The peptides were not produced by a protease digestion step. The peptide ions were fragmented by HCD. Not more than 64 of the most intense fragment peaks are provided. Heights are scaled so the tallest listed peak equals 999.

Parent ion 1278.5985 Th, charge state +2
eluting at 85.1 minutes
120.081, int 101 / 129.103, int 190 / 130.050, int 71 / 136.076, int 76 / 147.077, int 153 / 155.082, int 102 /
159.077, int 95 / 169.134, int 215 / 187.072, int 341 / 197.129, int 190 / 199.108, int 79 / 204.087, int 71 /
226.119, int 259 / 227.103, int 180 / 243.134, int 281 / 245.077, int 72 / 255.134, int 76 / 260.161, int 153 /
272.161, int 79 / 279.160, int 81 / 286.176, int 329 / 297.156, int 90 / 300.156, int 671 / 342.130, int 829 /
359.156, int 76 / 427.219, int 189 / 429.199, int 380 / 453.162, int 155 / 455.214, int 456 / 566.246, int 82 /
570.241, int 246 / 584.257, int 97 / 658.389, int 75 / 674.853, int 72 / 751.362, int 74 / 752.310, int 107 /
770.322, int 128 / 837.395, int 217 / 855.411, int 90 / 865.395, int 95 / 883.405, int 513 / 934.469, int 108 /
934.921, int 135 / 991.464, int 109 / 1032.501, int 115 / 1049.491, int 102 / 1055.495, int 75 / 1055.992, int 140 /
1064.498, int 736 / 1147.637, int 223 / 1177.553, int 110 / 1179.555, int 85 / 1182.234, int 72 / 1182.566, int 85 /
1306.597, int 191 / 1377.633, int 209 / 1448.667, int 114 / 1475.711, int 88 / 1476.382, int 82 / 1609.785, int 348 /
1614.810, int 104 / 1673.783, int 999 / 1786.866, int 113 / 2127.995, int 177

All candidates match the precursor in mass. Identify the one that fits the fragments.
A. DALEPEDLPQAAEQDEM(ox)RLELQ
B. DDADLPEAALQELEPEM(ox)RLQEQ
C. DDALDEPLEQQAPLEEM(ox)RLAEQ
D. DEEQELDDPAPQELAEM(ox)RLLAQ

Answer: A
b and y ions matched to peaks: 20 for A, 1 for B, 1 for C and 2 for D.

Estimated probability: 99%
Explained peaks:
1673.783: y14
342.130: int. PED
1064.498: y18++
300.156: b3
883.405: b8
455.214: int. PEDL
429.199: b4
1609.785: y14-CH4SO
187.072: b2
243.134: y2-NH3
226.119: int. PQ
837.395: y14++
1377.633: y11
1306.597: y10
227.103: int. EP
2127.995: y18
147.077: y1
260.161: y2
1055.992: y18-NH3++
770.322: b7
1032.501: y18-CH4SO++
1448.667: y12
1786.866: y15
1177.553: y9
934.469: y7
752.310: b7-H2O
1049.491: y8
159.077: a2
865.395: b8-H2O
297.156: int. PQA
855.411: a8
1179.555: b11
272.161: a3
199.108: int. EP-CO
1055.495: y18-H2O++
658.389: y5
245.077: int. ED
130.050: y1-NH3